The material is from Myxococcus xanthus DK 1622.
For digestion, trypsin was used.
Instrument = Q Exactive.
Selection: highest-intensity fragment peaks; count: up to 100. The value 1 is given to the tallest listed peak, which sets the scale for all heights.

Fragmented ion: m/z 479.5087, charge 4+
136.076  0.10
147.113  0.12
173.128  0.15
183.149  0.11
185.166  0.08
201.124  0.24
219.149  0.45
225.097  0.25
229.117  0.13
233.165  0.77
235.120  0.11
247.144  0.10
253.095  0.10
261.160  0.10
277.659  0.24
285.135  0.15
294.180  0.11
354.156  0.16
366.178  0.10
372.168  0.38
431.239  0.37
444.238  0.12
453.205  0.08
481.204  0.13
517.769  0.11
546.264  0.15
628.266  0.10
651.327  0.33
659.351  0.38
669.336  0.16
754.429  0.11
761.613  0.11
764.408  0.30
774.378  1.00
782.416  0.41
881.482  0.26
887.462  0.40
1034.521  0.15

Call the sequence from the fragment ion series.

With m/z 479.5087 and charge 4+, the precursor has a neutral mass of 1914.006 Da.

Starting from water plus a proton (19.018), the y series reads from the C-terminus:
y1 147.113: +128.095 = K
y2 294.180: +147.067 = F
y3 431.239: +137.059 = H
y4 546.264: +115.025 = D
y5 659.351: +113.087 = L/I
y6 774.378: +115.027 = D
y7 887.462: +113.084 = L/I
y8 1034.521: +147.059 = F
MH+ exceeds the last y ion by 880.49, corresponding to unidentified residues

b ladder, starting at 1.007 for a proton, read from the N-terminus:
b(n) 372.168: +371.161 = unidentified residues
b(n) 669.336: +297.168 = unidentified residues
b(n) 782.416: +113.080 = L/I
b(n) 881.482: +99.066 = V

Sequence with mass gaps: [371.161 Da][297.168 Da]LVFLDLDHFK. L stands for leucine or isoleucine, which have the same mass.

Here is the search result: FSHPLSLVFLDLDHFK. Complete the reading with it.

The gap of 371.161 is FSH, calculated 371.159.
The gap of 297.168 is PLS, calculated 297.169.
Peptide mass: 1914.004 Da (calculated).

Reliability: very high
Annotation:
147.11,y1
173.13,int(LS-CO)
201.12,int(LS)
219.15,int(VF-CO)
225.10,int(SH)
229.12,int(LD)
233.17,int(FL-CO)
235.12,int(HP)
247.14,int(VF)
253.10,int(DH)
261.16,int(FL)
285.14,int(HF)
294.18,y2
354.16,b3-H2O
366.18,int(LDH)
372.17,b3
431.24,y3
444.24,y7²⁺
481.20,int(DLDH)
517.77,y8²⁺
546.26,y4
651.33,b6-H2O
659.35,y5
669.34,b6
754.43,a7
764.41,b7-H2O
774.38,y6
782.42,b7
881.48,b8
887.46,y7
1034.52,y8